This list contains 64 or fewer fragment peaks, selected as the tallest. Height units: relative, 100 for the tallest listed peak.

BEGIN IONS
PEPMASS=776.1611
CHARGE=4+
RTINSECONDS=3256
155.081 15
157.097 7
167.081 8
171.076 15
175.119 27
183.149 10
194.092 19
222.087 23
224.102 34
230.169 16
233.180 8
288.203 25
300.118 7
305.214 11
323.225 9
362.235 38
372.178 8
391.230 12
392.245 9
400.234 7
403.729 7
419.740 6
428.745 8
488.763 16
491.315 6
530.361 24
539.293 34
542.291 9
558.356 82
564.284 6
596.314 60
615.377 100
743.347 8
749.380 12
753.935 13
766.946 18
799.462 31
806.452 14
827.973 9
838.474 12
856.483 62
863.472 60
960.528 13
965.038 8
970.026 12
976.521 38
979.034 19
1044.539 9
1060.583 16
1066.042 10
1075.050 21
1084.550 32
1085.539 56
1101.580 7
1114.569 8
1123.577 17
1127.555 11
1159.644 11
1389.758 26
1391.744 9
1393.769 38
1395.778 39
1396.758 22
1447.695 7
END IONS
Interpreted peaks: no ion series assigned
Interpretation: no reliable match
Neutral mass: 3100.615 Da

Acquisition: The sample originates from Homo sapiens. Digest: trypsin. Mass spectrometer: Orbitrap Exploris 480. Fragmentation method: HCD.